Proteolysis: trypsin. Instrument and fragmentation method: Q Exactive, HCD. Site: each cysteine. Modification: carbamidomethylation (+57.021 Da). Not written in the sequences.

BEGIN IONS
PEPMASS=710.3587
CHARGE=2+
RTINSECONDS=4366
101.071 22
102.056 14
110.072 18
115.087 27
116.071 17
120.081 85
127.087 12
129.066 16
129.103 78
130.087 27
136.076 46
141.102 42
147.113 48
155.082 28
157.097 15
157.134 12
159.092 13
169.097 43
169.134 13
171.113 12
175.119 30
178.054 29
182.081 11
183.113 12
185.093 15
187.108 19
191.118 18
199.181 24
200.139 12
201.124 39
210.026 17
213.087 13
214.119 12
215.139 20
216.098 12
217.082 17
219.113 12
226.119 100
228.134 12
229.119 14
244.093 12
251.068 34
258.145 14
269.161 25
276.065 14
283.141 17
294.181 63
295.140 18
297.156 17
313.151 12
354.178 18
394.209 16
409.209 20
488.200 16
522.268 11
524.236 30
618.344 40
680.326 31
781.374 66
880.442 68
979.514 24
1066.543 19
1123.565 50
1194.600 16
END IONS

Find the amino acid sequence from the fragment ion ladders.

For the precursor at m/z 710.3587 in charge state 2+, the neutral mass is 1418.703 Da.

Stepping through the y ions from the C-terminus, beginning from water plus a proton (19.018):
y1 147.113: +128.095 = K
y2 294.181: +147.068 = F
y3 409.209: +115.028 = D
y4 524.236: +115.027 = D
y ion 680.326: +156.090 = tentatively R, or G + V, order unknown
y ion 781.374: +101.048 = T
y ion 880.442: +99.068 = V
y ion 979.514: +99.072 = V
y ion 1066.543: +87.029 = S
y ion 1123.565: +57.022 = G
y ion 1194.600: +71.035 = A
Between the last y ion and the whole peptide (MH+): 225.11 = tentatively P + Q, order unknown

Here is the b series, read from the N-terminus and starting from a proton (1.007):
b ion 129.066: +128.059 = tentatively Q, or A + G, order unknown
b ion 226.119: +97.053 = P
b ion 297.156: +71.037 = A
b ion 354.178: +57.022 = G

What the steps support is <gap 128.059>PAGSVVT<gap 156.090>DDFK; they leave the rest open.

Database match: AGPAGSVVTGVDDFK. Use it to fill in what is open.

128.059 Da is AG, whose residues add up to 128.059.
156.090 Da is GV, whose residues add up to 156.090.
Peptide mass: 1418.704 Da (calculated).

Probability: 0.99
Fragment assignments: a2 at 101.071; imm F at 120.081; internal GP-CO at 127.087; b2 at 129.066; y1-H2O at 129.103; y1-NH3 at 130.087; internal PA-CO at 141.102; y1 at 147.113; internal GP at 155.082; internal GV at 157.097; internal PA at 169.097; internal VT-H2O at 183.113; internal SV at 187.108; internal VT at 201.124; internal AGS at 216.098; b3 at 226.119; internal VTG at 258.145; a4 at 269.161; internal GPAG at 283.141; y2 at 294.181; b4 at 297.156; internal PAGS at 313.151; b5 at 354.178; y3 at 409.209; b7-H2O at 522.268; y4 at 524.236; y6 at 680.326; y7 at 781.374; y8 at 880.442; y9 at 979.514; y10 at 1066.543; y11 at 1123.565; y12 at 1194.600